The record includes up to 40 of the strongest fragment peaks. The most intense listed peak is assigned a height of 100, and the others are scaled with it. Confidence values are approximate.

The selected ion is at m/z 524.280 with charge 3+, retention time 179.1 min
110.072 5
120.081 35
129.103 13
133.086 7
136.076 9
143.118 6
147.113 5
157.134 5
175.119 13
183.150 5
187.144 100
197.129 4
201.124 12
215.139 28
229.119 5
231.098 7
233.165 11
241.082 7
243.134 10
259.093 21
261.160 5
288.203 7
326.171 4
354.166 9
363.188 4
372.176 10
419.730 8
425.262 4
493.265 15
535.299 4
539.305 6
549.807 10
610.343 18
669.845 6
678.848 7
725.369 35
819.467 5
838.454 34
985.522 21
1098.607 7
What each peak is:
187.144: a(2)+
725.369: y(6)+
120.081: imm. F
838.454: y(7)+
215.139: b(2)+
259.093: internal-EE
985.522: y(8)+
610.343: y(5)+
493.265: y(8)++
175.119: y(1)+
201.124: internal-LD-CO
233.165: internal-LF-CO
372.176: internal-LEE
243.134: internal-LE
549.807: y(9)++
354.166: internal-LEE-H2O
419.730: y(7)++
231.098: internal-EE-CO
678.848: y(11)++
241.082: internal-EE-H2O
288.203: y(2)+
1098.607: y(9)+
539.305: y(4)+
669.845: y(11)-H2O++
261.160: internal-LF
110.072: imm. H
229.119: internal-LD
363.188: y(6)++
326.171: b(3)-H2O+
197.129: b(2)-H2O+
425.262: y(3)+
Proposed sequence: TLEELFLDANHIR
Estimated confidence: high, 99%
Modifications: none; Molecular formula: C70H111N19O22; Calculated mass: 1569.8151 Da; Matched intensity: 89%; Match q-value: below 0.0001; Order taken from the database: T1-L2

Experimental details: Species of origin: Drosophila melanogaster. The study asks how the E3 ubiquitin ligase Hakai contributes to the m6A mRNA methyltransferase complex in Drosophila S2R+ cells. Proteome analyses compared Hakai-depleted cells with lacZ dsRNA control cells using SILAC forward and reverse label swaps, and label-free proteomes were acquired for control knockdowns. Sample details: strain: S2R+; material: cells; genotype: control knockdown (lacZ dsRNA). Proteolytic enzyme: trypsin. MS/MS on Q Exactive Plus, fragmentation by HCD.